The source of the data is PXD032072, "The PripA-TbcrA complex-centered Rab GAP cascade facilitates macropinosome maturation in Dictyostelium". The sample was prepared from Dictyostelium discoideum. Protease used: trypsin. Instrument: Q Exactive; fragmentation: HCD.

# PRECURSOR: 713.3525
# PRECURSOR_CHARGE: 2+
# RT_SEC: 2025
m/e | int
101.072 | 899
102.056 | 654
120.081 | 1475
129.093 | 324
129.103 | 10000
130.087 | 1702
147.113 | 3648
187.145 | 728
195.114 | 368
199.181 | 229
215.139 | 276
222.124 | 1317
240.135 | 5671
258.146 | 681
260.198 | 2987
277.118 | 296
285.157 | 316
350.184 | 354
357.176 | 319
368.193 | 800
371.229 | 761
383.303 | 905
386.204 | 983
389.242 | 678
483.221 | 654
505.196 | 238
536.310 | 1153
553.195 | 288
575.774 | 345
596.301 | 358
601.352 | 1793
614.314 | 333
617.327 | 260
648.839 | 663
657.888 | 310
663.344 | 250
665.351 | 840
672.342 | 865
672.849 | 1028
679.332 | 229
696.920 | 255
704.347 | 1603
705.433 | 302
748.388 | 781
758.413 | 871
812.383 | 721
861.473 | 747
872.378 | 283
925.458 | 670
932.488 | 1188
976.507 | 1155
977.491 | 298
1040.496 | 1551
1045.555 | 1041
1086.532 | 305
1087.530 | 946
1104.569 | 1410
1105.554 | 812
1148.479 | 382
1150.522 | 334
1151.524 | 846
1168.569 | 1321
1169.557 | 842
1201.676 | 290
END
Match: EKQDLM(+15.99)EFEIK (99%)
Formula: C62H100N14O22S
Monoisotopic mass: 1424.6857 Da
Matched intensity: 72%
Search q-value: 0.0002
Species: Dictyostelium discoideum
Neutral mass: 1424.690 Da
Order not shown by the fragments: none
Labelled peaks: Q immonium = 101.072, a_1 = 102.056, F immonium = 120.081, y_1-H2O = 129.103, y_1-NH3 = 130.087, y_1 = 147.113, b_2-H2O = 240.135, b_2 = 258.146, y_2 = 260.198, int(EF) = 277.118, int(QDL) = 357.176, b_3-H2O = 368.193, y_3-H2O = 371.229, b_3 = 386.204, y_3 = 389.242, b_4-H2O = 483.221, int(DLM(+15.99)E) = 505.196, y_4 = 536.310, int(M(+15.99)EFE) = 553.195, y_9-H2O++ = 575.774, b_5-H2O = 596.301, b_5 = 614.314, y_10++ = 648.839, y_5 = 665.351, precursor-H2O++ = 704.347, y_6-CH4SO = 748.388, y_6 = 812.383, y_7-CH4SO = 861.473, b_7-H2O = 872.378, y_7 = 925.458, y_8-CH4SO = 976.507, y_8 = 1040.496, b_9-H2O = 1148.479, y_9-NH3 = 1151.524, y_9 = 1168.569